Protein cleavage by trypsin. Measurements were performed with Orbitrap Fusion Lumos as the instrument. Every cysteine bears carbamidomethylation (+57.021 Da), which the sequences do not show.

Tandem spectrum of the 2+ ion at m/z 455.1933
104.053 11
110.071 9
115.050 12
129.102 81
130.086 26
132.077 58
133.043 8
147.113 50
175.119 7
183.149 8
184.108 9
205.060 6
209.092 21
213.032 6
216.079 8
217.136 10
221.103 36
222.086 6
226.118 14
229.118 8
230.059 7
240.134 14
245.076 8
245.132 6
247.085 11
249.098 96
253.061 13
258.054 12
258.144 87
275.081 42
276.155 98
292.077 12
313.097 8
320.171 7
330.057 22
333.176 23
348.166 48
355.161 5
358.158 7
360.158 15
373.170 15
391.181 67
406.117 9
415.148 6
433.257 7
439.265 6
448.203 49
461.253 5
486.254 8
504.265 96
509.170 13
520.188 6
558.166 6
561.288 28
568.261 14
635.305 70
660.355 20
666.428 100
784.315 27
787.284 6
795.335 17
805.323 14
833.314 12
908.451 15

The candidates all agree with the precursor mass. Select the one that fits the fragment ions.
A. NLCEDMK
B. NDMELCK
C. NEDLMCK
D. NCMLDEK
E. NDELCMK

The answer is D. b and y ions matched: 2 for A, 2 for B, 2 for C, 8 for D and 2 for E.

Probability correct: 99%
Peak assignments: y1 147.11, y2 276.16, y3 391.18, y4 504.27, y5 635.31, y6 795.34, b2 275.08, b3 406.12, y1-H2O 129.10, y1-NH3 130.09, y2-H2O 258.14, y3-H2O 373.17, y4-H2O 486.25, b2-NH3 258.05, a2 247.09, int(LDE) 358.16, int(MLD) 360.16, int(CMLD) 520.19, imm. M 104.05, imm. C(cam) 133.04